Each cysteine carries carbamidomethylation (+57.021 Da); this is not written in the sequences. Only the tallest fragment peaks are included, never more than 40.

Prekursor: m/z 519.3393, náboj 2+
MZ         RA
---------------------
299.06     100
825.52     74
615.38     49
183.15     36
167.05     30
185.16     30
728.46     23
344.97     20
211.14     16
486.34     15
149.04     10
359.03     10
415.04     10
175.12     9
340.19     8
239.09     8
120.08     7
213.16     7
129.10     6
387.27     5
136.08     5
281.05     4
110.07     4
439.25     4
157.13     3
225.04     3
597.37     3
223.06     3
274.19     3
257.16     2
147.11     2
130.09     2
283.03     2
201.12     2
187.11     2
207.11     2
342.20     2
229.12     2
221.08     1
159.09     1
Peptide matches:
  LVPLEVIVR (firm, 99%)
Mods: none | Monoisotopic mass: 1036.6645 Da | Precursor mass error: -0.4 ppm | Intensity explained: 55% | Stretches of unproven order: L1-V2
Peak labels: 175.12 y1 | 183.15 PL-CO internal | 185.16 a2 | 201.12 EV-CO internal | 211.14 PL internal | 213.16 b2 | 229.12 EV internal | 257.16 y2-NH3 | 274.19 y2 | 340.19 PLE internal | 342.20 LEV internal | 387.27 y3 | 439.25 VPLE internal | 486.34 y4 | 597.37 y5-H2O | 615.38 y5 | 728.46 y6 | 825.52 y7

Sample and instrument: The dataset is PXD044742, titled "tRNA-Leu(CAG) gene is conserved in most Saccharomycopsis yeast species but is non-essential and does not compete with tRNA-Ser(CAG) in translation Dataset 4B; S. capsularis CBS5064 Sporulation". Species sampled: Saccharomycopsis capsularis. Experimental condition: strain: CBS 5064; material: cells; treatment: sporulation conditions; medium: YM agar; time: 24 days at 25 °C. Proteolysis was carried out with trypsin. The spectra were recorded on Q Exactive. Processing: isotope clusters collapsed and converted to charge 1; other peaks left as measured.